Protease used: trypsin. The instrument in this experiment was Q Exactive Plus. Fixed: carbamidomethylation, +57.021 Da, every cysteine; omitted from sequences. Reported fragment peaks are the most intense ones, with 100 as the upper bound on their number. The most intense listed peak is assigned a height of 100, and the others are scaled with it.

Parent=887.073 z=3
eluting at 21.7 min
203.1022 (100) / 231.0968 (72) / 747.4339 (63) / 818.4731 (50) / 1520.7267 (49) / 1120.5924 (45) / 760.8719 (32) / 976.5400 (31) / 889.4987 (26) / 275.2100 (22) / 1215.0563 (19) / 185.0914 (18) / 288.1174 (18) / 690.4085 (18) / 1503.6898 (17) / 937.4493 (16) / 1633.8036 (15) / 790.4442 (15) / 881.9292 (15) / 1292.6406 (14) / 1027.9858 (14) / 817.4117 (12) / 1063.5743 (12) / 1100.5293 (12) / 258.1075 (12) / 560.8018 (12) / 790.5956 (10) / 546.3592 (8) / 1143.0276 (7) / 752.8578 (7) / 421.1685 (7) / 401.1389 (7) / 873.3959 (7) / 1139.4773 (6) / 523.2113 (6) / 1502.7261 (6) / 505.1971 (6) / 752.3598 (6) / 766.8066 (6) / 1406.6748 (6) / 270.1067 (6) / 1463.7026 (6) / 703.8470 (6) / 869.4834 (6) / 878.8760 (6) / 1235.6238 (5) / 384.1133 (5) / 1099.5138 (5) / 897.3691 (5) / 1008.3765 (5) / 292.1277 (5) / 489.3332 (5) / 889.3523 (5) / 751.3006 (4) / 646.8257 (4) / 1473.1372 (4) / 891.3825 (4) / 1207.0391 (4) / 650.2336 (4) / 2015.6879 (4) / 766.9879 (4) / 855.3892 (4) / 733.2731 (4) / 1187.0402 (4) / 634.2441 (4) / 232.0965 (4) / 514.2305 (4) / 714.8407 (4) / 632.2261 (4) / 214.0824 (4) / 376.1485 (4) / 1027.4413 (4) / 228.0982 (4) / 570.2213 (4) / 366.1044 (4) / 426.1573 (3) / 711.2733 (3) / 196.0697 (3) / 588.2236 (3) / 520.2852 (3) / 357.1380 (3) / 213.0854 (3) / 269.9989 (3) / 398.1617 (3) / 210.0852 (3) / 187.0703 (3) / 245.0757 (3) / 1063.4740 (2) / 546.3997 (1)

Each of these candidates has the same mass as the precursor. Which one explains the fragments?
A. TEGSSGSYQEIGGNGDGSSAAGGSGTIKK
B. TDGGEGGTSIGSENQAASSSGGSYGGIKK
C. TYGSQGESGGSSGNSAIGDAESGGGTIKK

A, peptide TEGSSGSYQEIGGNGDGSSAAGGSGTIKK. How many b and y ions match? 29 for A, 2 for B and 4 for C.

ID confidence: very strong, 99%
Interpreted peaks:
ion	m/z
y2 +KK	275.2100
y4 +TI	489.3332
y5 +G	546.3592
y7 +GS	690.4085
y8 +G	747.4339
y9 +A	818.4731
y10 +A	889.4987
y11 +S	976.5400
y12 +S	1063.5743
y13 +G	1120.5924
y13++	560.8018
y14 +D	1235.6238
y15 +G	1292.6406
y15++	646.8257
y16 +N	1406.6748
y16++	703.8470
y17 +G	1463.7026
y18 +G	1520.7267
y18++	760.8719
y19 +I	1633.8036
y19++	817.4117
y20++ +E	881.9292
y24++	1099.5138
y25++ +S	1143.0276
y27++ +GS	1215.0563
b2 +TE	231.0968
b3 +G	288.1174
b9	897.3691
b11 +EI	1139.4773
y18-H2O	1502.7261
y18-NH3	1503.6898
y18-NH3++	752.3598
y21-NH3++	937.4493
b2-H2O	213.0854
b3-H2O	270.1067
b4-H2O	357.1380
b7-H2O	588.2236
b8-H2O	751.3006
b10-H2O	1008.3765
a2	203.1022
int EG	187.0703
int QE	258.1075
int YQ	292.1277
int YQE	421.1685
y18-NH3++ 13C	752.8578